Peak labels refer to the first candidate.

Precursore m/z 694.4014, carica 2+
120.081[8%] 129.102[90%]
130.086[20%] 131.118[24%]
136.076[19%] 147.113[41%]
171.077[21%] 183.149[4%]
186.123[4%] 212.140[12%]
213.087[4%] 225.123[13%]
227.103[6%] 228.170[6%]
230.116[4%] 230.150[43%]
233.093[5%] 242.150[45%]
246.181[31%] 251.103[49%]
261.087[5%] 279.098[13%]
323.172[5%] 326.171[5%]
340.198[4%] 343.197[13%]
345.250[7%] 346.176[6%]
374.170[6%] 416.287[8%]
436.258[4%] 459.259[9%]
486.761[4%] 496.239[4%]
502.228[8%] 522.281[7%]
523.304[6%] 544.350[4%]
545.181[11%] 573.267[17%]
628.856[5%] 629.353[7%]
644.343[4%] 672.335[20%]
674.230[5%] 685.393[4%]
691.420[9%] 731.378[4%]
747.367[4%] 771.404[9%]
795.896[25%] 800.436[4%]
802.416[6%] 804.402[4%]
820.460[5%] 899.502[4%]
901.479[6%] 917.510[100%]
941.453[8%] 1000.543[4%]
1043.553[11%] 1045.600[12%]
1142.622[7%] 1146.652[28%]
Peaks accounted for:
y1 147.113
y2 246.181
y3 345.250
y4 416.287
y5 544.350
y6 691.420
y7 820.460
y8 917.510
y8^2 459.259
y9 1045.600
y9^2 523.304
y10 1146.652
b2 242.150
b3 343.197
b8^2 486.761
b9 1043.553
b9^2 522.281
b10 1142.622
y1-H2O 129.102
y1-NH3 130.086
y2-H2O 228.170
y8-H2O 899.502
y11-H2O^2 628.856
b2-NH3 225.123
b3-NH3 326.171
parent-H2O^2 685.393
int(TK-H2O) 212.140
int(PE) 227.103
int(TK) 230.150
int(PEF) 374.170
int(PEFQ) 502.228
int(PEFQA) 573.267
int(PEFQAV) 672.335
Imm-F 120.081
y11-H2O^2+i 629.353
Interpretation: LQTKPEFQAVVK
Confidence: secure, 99%
PTMs: none | Bonds covered: 10 of 11 | Observed mass: 1386.788 Da

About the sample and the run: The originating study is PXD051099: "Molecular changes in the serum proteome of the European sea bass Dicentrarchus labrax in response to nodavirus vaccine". The sample was taken from Dicentrarchus labrax. The study characterises the serum proteome of European sea bass by shotgun proteomics and compares serum from fish vaccinated against red-spotted grouper nervous necrosis nodavirus (RGNNV) with serum from unvaccinated fish. Sample details: material: blood serum. Digest: trypsin. Data acquired on Orbitrap Exploris 480.